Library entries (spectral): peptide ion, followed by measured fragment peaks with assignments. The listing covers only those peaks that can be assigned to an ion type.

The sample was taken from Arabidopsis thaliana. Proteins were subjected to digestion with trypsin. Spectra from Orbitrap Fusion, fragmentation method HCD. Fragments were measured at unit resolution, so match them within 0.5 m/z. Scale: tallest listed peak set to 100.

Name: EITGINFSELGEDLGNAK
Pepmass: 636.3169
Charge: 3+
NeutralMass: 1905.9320
m/z	Relative intensity %	label
215.2	25	a2
243.1	9	b2
326.2	8	b3-H2O
332.3	9	y3
383.3	13	b4-H2O
389.3	26	y4
390.2	7	y4 isotope
487.3	9	b9-H2O++
496.3	11	b9++ or b5-H2O
502.3	20	y5
503.4	8	y5 isotope
514.4	8	b5
617.4	26	y6
618.3	12	y6 isotope
628.3	12	b6
746.5	16	y7
747.5	10	y7 isotope
757.5	13	b7-H2O
775.6	6	b7
785.5	6	y8-H2O
786.4	6	y8-NH3
803.6	100	y8
804.5	43	y8 isotope
844.6	7	b8-H2O
916.7	28	y9
917.6	15	y9 isotope
991.7	7	b9
1045.7	10	y10
1046.6	8	y10 isotope
1132.7	12	y11
Match confidence: very strong, 99%

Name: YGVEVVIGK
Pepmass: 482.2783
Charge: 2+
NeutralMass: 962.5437
m/z	Relative intensity %	label
204.2	31	y2
221.1	40	b2
317.3	45	y3
416.4	30	y4
417.3	4	y4 isotope
498.4	5	y5-NH3
548.3	6	b5
644.4	55	y6
743.6	34	y7
744.6	13	y7 isotope
800.7	100	y8
801.7	36	y8 isotope
Match confidence: very strong, 99%